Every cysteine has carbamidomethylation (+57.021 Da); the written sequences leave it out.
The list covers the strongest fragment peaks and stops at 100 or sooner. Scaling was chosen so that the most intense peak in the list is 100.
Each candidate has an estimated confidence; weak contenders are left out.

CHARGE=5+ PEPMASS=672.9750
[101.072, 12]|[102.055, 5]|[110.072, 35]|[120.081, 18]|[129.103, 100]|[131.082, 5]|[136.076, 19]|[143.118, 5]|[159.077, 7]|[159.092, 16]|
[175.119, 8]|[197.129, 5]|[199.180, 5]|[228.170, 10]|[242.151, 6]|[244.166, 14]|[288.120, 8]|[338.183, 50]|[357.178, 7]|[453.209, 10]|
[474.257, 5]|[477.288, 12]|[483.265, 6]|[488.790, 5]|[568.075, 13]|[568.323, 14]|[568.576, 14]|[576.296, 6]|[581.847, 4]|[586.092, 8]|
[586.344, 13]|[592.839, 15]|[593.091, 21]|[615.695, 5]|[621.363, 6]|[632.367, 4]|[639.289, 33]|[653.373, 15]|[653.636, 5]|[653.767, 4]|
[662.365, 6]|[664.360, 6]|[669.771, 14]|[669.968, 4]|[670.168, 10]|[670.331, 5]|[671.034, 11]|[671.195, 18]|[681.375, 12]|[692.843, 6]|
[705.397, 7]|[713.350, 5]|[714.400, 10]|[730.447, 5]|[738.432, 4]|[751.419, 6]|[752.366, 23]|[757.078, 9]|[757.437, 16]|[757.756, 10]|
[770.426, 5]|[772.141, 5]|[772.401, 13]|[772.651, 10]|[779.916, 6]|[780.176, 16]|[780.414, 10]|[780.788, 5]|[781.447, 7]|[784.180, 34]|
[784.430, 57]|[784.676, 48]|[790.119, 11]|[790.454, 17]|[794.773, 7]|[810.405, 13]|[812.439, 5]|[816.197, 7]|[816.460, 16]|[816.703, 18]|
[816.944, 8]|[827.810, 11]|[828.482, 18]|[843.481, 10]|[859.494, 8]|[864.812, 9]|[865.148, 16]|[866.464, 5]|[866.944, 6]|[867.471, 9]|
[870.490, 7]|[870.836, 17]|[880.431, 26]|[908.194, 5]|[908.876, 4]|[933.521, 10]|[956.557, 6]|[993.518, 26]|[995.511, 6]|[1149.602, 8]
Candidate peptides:
1) VKGLSFHPKRPWILTSLHNGVIQLWDYR	very likely, 90%
Calculated monoisotopic mass: 3359.8408 Da
Precursor mass error: -0.6 ppm
Bond coverage: 10 of 27
Taxon: Homo sapiens
Observed mass: 3359.839 Da
Peak assignments: {"y(1) +R": 175.12, "y(2) +Y": 338.18, "y(3) +D": 453.21, "y(4) +W": 639.29, "y(5) +L": 752.37, "y(6) +Q": 880.43, "y(7) +I": 993.52, "y(9) +GV": 1149.60, "y(21)^3": 864.81, "b(2) +VK": 228.17, "b(21)^3": 790.12, "b(22)^3 +I": 827.81, "b(24)^3 +QL": 908.19, "b(7)-H2O": 751.42, "b(9)-H2O^2": 488.79, "Imm-Q": 101.07, "Imm-H": 110.07, "Imm-F": 120.08, "Imm-Y": 136.08, "Imm-W": 159.09, "b(21)^3+i": 790.45, "y(21)^3+i": 865.15}

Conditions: The sample was obtained from Homo sapiens. Sample conditions: extract: K-GG peptide immunoprecipitation; treatment: none. The protease used was trypsin. Which fragmentation method? HCD.